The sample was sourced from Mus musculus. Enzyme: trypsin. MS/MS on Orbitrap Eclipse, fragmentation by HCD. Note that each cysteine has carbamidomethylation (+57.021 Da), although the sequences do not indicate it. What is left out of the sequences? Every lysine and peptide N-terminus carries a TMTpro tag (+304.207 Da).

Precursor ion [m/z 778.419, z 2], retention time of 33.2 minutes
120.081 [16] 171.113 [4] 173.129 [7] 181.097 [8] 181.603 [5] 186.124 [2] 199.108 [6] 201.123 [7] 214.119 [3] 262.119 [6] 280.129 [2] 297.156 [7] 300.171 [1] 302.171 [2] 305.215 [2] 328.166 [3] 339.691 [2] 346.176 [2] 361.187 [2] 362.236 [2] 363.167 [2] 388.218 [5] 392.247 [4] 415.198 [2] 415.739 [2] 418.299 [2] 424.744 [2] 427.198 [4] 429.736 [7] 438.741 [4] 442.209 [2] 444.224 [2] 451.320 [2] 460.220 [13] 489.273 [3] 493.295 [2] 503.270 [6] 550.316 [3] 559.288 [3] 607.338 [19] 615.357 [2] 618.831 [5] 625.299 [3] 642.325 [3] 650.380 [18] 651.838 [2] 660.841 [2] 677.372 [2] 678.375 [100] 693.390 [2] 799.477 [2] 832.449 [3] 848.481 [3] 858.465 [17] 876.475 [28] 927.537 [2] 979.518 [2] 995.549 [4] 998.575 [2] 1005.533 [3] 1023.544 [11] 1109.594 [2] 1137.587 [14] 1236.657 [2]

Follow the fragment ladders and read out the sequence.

The precursor m/z of 778.419 at charge 2+ translates to a neutral mass of 1554.823 Da.

The b ions, taken from the N-terminus, build up from a proton (1.007):
b1 392.247: +391.240 = S with the terminal +304.21
b2 493.295: +101.048 = T
b3 550.316: +57.021 = G
b4 607.338: +57.022 = G
b5 678.375: +71.037 = A
b7 876.475: +198.100 = tentatively P + T, order unknown
b8 1023.544: +147.069 = F
b9 1137.587: +114.043 = N
b10 1236.657: +99.070 = V
MH+ minus water minus the last b ion: 301.16 = a gap, not read here

So far the sequence reads STGGA[gap 198.100]FNV[gap 301.16], with masses in place of the unread parts.

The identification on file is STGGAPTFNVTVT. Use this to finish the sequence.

PT weighs 198.100, for the gap of 198.100.
TVT weighs 301.164, for the gap of 301.16.
Calculated mass 1554.821 Da; observed 1554.823 Da.

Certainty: 99%
Ions assigned:
b1: 392.247
b2: 493.295
b3: 550.316
b4: 607.338
b5: 678.375
b7: 876.475
b8: 1023.544
b9: 1137.587
b10: 1236.657
y2-H2O: 201.123
y3-H2O: 302.171
b7-H2O: 858.465
b8-H2O: 1005.533
a5: 650.380
a7: 848.481
a8: 995.549
a9: 1109.594
PT-CO internal: 171.113
PT-H2O internal: 181.097
NV-CO internal: 186.124
PT internal: 199.108
NV internal: 214.119
FN internal: 262.119
PTF-H2O internal: 328.166
PTF internal: 346.176
FNV internal: 361.187
TFN internal: 363.167
PTFN internal: 460.220
PTFNV internal: 559.288
imm(F): 120.081
cleaved tag: 305.215